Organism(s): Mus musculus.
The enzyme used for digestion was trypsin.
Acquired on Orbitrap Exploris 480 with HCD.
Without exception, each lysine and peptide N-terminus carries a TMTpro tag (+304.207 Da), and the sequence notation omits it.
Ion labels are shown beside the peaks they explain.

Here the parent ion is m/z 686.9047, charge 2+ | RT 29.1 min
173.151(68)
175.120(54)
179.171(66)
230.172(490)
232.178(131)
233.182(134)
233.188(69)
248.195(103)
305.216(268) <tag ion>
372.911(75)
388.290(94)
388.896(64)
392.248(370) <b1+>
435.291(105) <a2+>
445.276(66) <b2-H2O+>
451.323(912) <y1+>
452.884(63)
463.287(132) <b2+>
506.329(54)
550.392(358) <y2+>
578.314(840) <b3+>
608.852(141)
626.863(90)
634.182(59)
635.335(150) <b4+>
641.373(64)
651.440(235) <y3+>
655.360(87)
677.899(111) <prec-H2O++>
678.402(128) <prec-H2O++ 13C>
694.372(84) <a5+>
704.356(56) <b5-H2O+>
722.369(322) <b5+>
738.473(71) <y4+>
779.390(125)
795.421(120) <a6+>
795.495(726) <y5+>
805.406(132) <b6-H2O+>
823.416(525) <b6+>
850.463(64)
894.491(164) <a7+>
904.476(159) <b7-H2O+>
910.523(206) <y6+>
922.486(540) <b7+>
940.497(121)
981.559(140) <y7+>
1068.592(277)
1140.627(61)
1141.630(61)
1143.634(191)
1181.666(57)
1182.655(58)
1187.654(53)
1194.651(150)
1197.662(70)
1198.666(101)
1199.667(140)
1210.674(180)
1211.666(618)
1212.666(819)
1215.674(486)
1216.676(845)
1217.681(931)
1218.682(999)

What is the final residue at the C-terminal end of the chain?
K, lysine.

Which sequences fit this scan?
SADGSTVK
Reliability: secure, 99%

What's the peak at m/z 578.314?
At m/z 578.314 the ion is b3+, which denotes the first 3 residues (SAD), charge 1+.

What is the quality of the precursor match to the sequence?
Using the theoretical m/z of 686.9000, one obtains an error of +6.8 ppm.

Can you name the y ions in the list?
y1, y2, y3, y4, y5, y6 and y7.